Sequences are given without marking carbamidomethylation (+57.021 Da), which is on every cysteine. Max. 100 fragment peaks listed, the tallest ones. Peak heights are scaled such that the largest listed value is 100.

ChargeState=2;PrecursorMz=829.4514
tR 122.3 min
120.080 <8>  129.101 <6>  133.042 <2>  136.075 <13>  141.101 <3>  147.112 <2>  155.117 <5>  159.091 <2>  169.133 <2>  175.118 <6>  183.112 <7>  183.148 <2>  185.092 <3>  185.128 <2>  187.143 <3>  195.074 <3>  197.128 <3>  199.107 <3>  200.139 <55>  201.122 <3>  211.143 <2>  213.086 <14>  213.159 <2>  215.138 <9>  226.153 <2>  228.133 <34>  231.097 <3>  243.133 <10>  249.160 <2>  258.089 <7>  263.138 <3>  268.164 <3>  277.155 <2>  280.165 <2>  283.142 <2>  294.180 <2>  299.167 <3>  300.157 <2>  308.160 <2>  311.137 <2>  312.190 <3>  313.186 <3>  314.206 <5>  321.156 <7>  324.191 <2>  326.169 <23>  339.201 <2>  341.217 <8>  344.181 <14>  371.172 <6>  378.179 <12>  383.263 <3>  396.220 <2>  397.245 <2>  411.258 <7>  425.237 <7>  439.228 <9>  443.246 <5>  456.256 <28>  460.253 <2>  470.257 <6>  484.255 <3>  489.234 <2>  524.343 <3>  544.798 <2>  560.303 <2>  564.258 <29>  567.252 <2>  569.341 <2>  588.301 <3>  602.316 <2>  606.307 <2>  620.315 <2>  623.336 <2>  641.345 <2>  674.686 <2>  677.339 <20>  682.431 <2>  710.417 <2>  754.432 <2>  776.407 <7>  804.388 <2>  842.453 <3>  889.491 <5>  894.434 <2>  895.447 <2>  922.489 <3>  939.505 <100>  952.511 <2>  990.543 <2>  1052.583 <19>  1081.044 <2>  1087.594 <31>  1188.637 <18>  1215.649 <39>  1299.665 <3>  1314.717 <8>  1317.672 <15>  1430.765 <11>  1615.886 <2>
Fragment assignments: 133.042 -> immonium C(cam), 136.075 -> immonium Y, 175.118 -> y1, 183.148 -> int(IP-28), 185.092 -> int(PS), 187.143 -> int(TL-28), 197.128 -> int(TL-18), 211.143 -> int(IP), 213.086 -> b2-18, 213.159 -> int(LV), 215.138 -> int(TL), 231.097 -> b2, 249.160 -> int(YI-28), 258.089 -> int(PC), 263.138 -> int(VY), 277.155 -> int(YI), 314.206 -> int(TLV), 326.169 -> b3-18, 344.181 -> b3, 371.172 -> int(IPC), 425.237 -> b4-18, 439.228 -> y4-17, 443.246 -> b4, 456.256 -> y4, 470.257 -> y8^2, 484.255 -> int(IPCI), 569.341 -> y5, 588.301 -> b5-18, 606.307 -> b5, 682.431 -> y6, 842.453 -> y7, 922.489 -> y8-17, 939.505 -> y8, 1052.583 -> y9, 1215.649 -> y10, 1314.717 -> y11
First choice: ETLVYIPCIIPPSR
Estimated probability: 99%
Chemical formula: C76H124N18O21S | Theoretical neutral mass: 1656.8909 Da | Precursor mass error: -1.6 ppm | Explained intensity: 48% | Bond coverage: 10 of 13 | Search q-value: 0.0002 | Neutral mass: 1656.888 Da

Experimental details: Species sampled: Mytilus edulis. Cleavage enzyme: trypsin. These spectra were measured on Q Exactive.